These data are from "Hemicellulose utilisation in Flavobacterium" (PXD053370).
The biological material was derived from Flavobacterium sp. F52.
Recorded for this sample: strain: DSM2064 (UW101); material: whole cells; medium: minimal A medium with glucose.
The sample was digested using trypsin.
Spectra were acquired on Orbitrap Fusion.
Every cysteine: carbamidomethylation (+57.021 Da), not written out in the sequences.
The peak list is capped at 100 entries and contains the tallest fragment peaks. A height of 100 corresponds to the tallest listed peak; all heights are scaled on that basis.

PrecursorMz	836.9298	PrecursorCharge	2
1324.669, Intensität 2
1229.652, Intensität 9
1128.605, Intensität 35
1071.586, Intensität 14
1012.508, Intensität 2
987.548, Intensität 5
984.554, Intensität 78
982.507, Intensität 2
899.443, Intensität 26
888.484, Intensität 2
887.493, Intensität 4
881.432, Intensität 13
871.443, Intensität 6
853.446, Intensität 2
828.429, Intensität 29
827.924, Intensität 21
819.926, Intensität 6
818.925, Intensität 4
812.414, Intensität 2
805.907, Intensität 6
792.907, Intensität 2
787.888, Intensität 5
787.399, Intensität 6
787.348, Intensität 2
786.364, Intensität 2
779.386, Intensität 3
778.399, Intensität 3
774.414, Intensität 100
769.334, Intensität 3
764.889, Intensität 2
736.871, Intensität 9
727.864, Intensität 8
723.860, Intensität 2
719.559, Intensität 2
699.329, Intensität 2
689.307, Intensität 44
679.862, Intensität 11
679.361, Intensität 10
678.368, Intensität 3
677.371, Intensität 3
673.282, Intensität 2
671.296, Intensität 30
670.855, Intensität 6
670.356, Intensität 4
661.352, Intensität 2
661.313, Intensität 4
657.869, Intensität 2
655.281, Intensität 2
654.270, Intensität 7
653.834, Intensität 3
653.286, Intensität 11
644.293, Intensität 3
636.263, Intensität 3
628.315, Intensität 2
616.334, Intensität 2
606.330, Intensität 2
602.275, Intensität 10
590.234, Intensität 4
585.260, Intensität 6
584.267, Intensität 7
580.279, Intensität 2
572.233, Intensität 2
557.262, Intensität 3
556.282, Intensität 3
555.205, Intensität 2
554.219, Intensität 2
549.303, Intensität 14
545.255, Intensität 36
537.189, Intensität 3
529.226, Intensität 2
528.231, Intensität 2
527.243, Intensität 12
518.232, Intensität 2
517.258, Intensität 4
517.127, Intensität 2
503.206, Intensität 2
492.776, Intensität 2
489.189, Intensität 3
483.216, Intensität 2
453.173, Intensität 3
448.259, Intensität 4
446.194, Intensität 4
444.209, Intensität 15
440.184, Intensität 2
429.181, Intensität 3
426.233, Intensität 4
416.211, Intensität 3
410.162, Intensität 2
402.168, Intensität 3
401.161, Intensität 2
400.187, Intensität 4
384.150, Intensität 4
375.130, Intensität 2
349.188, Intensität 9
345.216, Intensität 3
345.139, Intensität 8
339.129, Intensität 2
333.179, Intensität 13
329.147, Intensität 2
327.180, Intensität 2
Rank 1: VTDQTGSPLPGATVMAK (0.99)
Mods: none | Molecular formula: C71H121N19O25S | Precursor error: -3.1 ppm | Explained intensity: 77% | Bonds covered: 13 of 16 | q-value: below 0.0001 | Precursor neutral mass: 1671.845 Da | Stretches of unproven order: G11-A12, M15-K17
Identified fragments:
m/z 345.139: internal TDQ
m/z 349.188: y3
m/z 416.211: a4
m/z 426.233: internal PGATV
m/z 444.209: b4
m/z 448.259: y4
m/z 492.776: y10^2
m/z 517.258: a5
m/z 527.243: b5-18
m/z 528.231: b5-17
m/z 545.255: b5
m/z 549.303: y5
m/z 584.267: b6-18
m/z 585.260: b6-17
m/z 602.275: b6
m/z 606.330: y13-18^2
m/z 661.313: a7
m/z 670.356: y14-18^2
m/z 670.855: y14-17^2
m/z 671.296: b7-18
m/z 677.371: y7
m/z 679.361: y14^2
m/z 679.862: y14^2+i
m/z 689.307: b7
m/z 727.864: y15-18^2
m/z 736.871: y15^2
m/z 769.334: b8-17
m/z 774.414: y8
m/z 778.399: y16-18^2
m/z 786.364: b8
m/z 787.399: y16^2
m/z 827.924: precursor-18^2
m/z 828.429: precursor-17^2
m/z 881.432: b9-18
m/z 887.493: y9
m/z 899.443: b9
m/z 984.554: y10
m/z 1071.586: y11
m/z 1128.605: y12
m/z 1229.652: y13
m/z 1324.669: b14